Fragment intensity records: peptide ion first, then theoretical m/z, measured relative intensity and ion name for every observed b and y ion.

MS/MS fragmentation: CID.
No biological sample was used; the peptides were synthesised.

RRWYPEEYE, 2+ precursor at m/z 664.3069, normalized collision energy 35
311.124	9	y2
313.210	5	b2
380.206	6	b5++
440.166	1	y3
444.727	56	b6++
499.289	42	b3
509.249	100	b7++
569.209	2	y4
590.780	29	b8++
829.325	8	y6
888.448	3	b6
1015.404	2	y7
1017.490	2	b7
1171.505	3	y8

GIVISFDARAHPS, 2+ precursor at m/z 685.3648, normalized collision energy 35
203.103	14	y2
270.181	13	b3
340.162	4	y3
383.265	5	b4
411.199	2	y4
450.720	1	y8++
470.297	5	b5
480.269	2	b9++
494.236	9	y9++
515.788	2	b10++
550.778	22	y10++
567.300	10	y5
584.317	52	b11++
600.312	31	y11++
617.366	2	b6
632.844	49	b12++
638.337	31	y6
656.854	55	y12++
732.393	4	b7
753.364	15	y7
803.430	2	b8
900.432	26	y8
959.531	9	b9
987.464	52	y9
1030.568	32	b10
1100.548	18	y10
1167.627	100	b11
1199.617	3	y11

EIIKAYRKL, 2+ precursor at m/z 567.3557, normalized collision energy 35
243.134	21	b2
260.197	5	y2
356.218	6	b3
389.750	24	y6++
416.298	7	y3
437.761	6	b7++
446.292	62	y7++
484.313	4	b4
501.808	70	b8++
502.834	18	y8++
555.350	7	b5
579.361	37	y4
650.398	100	y5
718.413	2	b6
778.493	53	y6
874.515	6	b7
891.577	17	y7

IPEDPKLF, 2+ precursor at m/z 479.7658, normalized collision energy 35
166.086	7	y1
211.144	3	b2
252.663	2	y4++
279.170	25	y2
340.187	3	b3
397.226	8	b7++
407.265	7	y3
423.224	100	y7++
455.214	20	b4
504.318	21	y4
619.345	3	y5
680.361	6	b6
748.388	8	y6
793.445	7	b7
845.440	7	y7

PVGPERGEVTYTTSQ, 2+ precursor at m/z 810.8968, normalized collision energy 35
234.108	4	y2
254.150	2	b3
335.156	13	y3
347.188	5	b7++
351.203	1	b4
411.709	1	b8++
436.204	26	y4
461.243	4	b9++
480.245	3	b5
511.767	5	b10++
571.278	2	y10++
593.299	18	b11++
599.267	22	y5
635.799	19	y11++
636.346	19	b6
643.822	37	b12++
684.326	13	y12++
693.368	8	b7
694.346	28	b13++
700.315	28	y6
712.836	27	y13++
737.862	98	b14++
762.370	11	y14++
799.383	5	y7
822.410	28	b8
921.479	100	b9
985.447	3	y9
1022.527	61	b10
1141.548	9	y10
1185.590	96	b11
1270.591	2	y11
1286.638	48	b12
1367.644	3	y12
1387.685	21	b13
1424.665	10	y13
1474.717	19	b14

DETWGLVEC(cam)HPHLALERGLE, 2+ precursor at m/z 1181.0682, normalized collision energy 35
474.267	5	y4
589.225	2	b5
603.310	5	y5
702.309	3	b6
716.394	13	y6
780.883	2	y13++
787.431	22	y7
801.378	2	b7
830.417	6	y14++
886.959	5	y15++
900.515	14	y8
915.470	17	y16++
930.420	3	b8
1008.510	17	y17++
1022.489	10	b17++
1037.574	9	y9
1051.000	8	b18++
1059.033	28	y18++
1090.451	3	b9
1107.542	16	b19++
1123.555	34	y19++
1134.627	100	y10
1227.510	22	b10
1271.686	20	y11
1324.563	2	b11
1431.716	25	y12
1461.622	7	b12
1560.759	28	y13
1574.706	12	b13
1645.743	9	b14
1659.827	11	y14
1758.827	4	b15
1772.911	2	y15
1829.933	4	y16
1887.869	3	b16

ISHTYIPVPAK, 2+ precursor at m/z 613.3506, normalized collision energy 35
218.150	3	y2
301.650	4	b5++
315.203	41	y3
338.182	11	b3
394.239	1	y7++
414.271	1	y4
439.230	15	b4
456.253	1	b8++
504.779	79	b9++
511.324	36	y5
513.293	100	y9++
540.298	1	b10++
556.809	26	y10++
602.293	13	b5
624.408	16	y6
715.377	25	b6
787.471	34	y7
812.430	2	b7
888.519	36	y8
911.499	27	b8
1025.578	3	y9
1079.588	3	b10

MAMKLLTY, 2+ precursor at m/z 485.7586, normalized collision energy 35
182.081	38	y1
203.085	31	b2
283.129	39	y2
334.125	10	b3
384.720	4	y6++
395.222	15	b7++
396.213	9	y3
420.238	4	y7++
462.220	14	b4
509.297	4	y4
575.304	6	b5
637.392	22	y5
688.388	45	b6
768.432	100	y6
789.436	71	b7
839.470	39	y7

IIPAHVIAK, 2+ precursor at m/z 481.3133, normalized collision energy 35
227.175	11	b2
368.229	100	y7++
424.771	2	y8++
567.361	1	y5
735.451	54	y7

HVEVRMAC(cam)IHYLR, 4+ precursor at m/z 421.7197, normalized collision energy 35
175.119	2	y1
237.135	6	b2
288.203	5	y2
294.666	8	y4++
311.177	2	b5++
366.177	8	b3
407.211	4	y9+++
411.871	10	b10+++
412.216	4	b7++
431.224	1	y6++
440.234	100	y10+++
451.266	26	y3
466.742	3	y7++
483.248	6	y11+++
492.231	10	b8++
503.920	1	b12+++
516.271	36	y12+++
532.262	4	y8++
548.773	10	b9++
588.325	8	y4
617.303	4	b10++

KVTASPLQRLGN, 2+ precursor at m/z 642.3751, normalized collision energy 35
228.171	7	b2
329.218	4	b3
399.235	4	y7++
400.255	11	b4
442.751	6	y8++
459.267	16	y4
478.270	2	y9++
487.287	19	b5
491.296	8	b9++
528.793	3	y10++
547.838	17	b10++
576.348	29	b11++
578.328	5	y11++
584.340	3	b6
587.326	9	y5
697.424	4	b7
700.410	4	y6
797.463	100	y7
825.483	6	b8
884.495	46	y8
955.532	23	y9
981.584	2	b9
1056.580	65	y10
1151.690	2	b11
1155.648	21	y11